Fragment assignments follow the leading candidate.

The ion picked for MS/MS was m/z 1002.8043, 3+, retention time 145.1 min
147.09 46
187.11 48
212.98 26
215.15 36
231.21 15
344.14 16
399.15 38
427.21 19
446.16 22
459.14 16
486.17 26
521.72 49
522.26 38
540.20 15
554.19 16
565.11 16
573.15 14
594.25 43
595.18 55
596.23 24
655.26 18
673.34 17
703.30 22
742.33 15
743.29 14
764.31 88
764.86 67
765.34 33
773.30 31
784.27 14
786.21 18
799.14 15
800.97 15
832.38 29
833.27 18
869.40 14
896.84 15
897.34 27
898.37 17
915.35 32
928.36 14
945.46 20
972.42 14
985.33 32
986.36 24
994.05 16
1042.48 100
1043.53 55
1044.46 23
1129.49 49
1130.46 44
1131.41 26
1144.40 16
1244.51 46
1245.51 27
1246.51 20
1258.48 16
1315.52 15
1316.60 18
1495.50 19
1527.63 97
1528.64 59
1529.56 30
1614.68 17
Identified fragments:
147.09  y1
446.16  y3
703.30  y5
832.38  y6
945.46  y7
1042.48  y8
521.72  y8²⁺
1129.49  y9
1244.51  y10
1315.52  y11
1527.63  y13
764.31  y13²⁺
1614.68  y14
215.15  b2
344.14  b3
673.34  b6
786.21  b7
915.35  b8
928.36  y7-NH3
427.21  b4-H2O
540.20  b5-H2O
655.26  b6-H2O
897.34  b8-H2O
187.11  a2
833.27  y6 iso1
898.37  b8-H2O iso1
1043.53  y8 iso1
1130.46  y9 iso1
1245.51  y10 iso1
1528.64  y13 iso1
Proposed sequence: TLETLDLETSDSSSPDADSPLEEQWLK
Conf.: very strong
Chemical formula: C128H200N30O53 | Calculated monoisotopic mass: 3005.3877 Da | Intensity explained: 57% | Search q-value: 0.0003 | Protein: DNA (cytosine-5)-methyltransferase 3-like (Dnmt3l, Q9CWR8) | Location: 13-39 | Taxon: Mus musculus | Measured neutral mass: 3005.391 Da | Order not shown by the fragments: T1-L2, T4-D6, T9-S13, P15-D16, E23-Q24, W25-L26

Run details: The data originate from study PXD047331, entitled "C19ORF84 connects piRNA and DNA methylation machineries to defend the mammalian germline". The sample originates from Mus musculus. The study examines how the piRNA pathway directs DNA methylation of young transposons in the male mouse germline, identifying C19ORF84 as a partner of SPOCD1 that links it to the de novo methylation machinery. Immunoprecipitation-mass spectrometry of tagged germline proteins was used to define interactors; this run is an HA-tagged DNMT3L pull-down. Digest: trypsin. Fragmentation was carried out by HCD, with Orbitrap Fusion Lumos as the instrument. Fragment tolerance: 0.5 m/z.